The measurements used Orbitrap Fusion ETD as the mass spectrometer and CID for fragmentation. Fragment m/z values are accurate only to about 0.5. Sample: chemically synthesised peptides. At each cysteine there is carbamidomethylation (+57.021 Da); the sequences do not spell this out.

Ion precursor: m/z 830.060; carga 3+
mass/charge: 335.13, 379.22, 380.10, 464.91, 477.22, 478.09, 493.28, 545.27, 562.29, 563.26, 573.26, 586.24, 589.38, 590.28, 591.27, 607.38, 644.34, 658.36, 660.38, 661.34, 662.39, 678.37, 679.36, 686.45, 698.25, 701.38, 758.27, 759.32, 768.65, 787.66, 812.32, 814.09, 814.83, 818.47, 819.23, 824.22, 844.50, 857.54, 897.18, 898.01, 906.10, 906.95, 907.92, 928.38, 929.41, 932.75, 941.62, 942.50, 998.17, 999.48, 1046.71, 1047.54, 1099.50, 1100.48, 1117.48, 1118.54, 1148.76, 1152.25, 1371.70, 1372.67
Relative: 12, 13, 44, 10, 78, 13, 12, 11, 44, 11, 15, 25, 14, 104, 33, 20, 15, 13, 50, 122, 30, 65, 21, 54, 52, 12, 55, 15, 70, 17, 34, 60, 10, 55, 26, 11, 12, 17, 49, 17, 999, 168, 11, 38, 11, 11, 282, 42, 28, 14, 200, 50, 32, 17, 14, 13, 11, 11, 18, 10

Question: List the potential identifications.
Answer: QGPNPLAPSPSAPSTSAGLGDCNHR
How sure: 99%
Alternative assignments: none

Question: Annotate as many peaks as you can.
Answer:
906.10,y18(2+)
941.62,y19(2+)
1046.71,y21(2+) or b11
661.34,b7-NH3
590.28,b6-NH3
477.22,b5-NH3
768.65,y23(3+)
678.37,b7
814.09,y16(2+)
758.27,y6
686.45,y13(2+)
698.25,y21(3+)
660.38,b7-H2O
928.38,y8
591.27,b6-NH3 iso1
1099.50,b12-H2O
662.39,b7-NH3 iso1
998.17,y20(2+)
586.24,y4
679.36,b7 iso1
1100.48,b12-H2O iso1
759.32,y6 iso1
478.09,b5-NH3 iso1
929.41,y8 iso1

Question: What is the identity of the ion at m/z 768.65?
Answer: Assignment for m/z 768.65: y23(3+), i.e. the last 23 residues (PNPLAPSPSAPSTSAGLGDCNHR), charge 3+.